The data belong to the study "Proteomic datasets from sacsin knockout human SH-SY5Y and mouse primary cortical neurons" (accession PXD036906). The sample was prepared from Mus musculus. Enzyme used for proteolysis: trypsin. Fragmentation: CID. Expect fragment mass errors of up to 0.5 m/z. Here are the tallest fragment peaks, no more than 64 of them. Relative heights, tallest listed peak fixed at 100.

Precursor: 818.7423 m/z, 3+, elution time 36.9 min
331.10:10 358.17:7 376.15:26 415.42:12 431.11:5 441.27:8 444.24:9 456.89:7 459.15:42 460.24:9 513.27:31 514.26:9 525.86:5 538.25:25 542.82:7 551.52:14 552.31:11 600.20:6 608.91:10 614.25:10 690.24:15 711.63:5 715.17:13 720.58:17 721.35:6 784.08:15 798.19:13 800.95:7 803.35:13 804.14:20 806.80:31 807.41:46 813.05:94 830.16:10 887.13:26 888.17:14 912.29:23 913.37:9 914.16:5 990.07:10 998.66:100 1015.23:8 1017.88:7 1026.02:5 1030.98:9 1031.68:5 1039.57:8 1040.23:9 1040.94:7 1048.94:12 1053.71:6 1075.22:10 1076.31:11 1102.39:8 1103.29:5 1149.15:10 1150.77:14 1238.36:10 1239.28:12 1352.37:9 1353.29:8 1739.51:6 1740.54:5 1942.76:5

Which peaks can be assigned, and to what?
376.15 [y1]; 513.27 [y2]; 614.25 [y3]; 715.17 [y4]; 830.16 [y5]; 415.42 [y5^2]; 887.13 [y6]; 444.24 [y6^2]; 1015.23 [y7]; 1102.39 [y8]; 608.91 [y9^2]; 690.24 [y10^2]; 998.66 [y15^2]; 331.10 [b1]; 459.15 [b2]; 912.29 [b6]; 1075.22 [b7]; 1238.36 [b8]; 1352.37 [b9]; 720.58 [b10^2]; 1739.51 [b13]; 1040.23 [b16^2]; 542.82 [y8-18^2]; 1030.98 [b16-18^2]; 431.11 [a2]; 538.25 [b3-18 or b7^2]; 551.52 [y8^2 or y12-18^3]; 784.08 [b5 or b11^2]; 460.24 [b2 M+1]; 514.26 [y2 M+1]; 888.17 [y6 M+1]; 913.37 [b6 M+1]; 1103.29 [y8 M+1]; 1353.29 [b9 M+1]; 1740.54 [b13 M+1]

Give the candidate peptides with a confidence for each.
(tmt)-TQPPMQYYNSQGDTTHK(tmt)
Reliability: 99%

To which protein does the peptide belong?
Plakophilin-4 (Pkp4, Q68FH0), residues 1064 to 1080.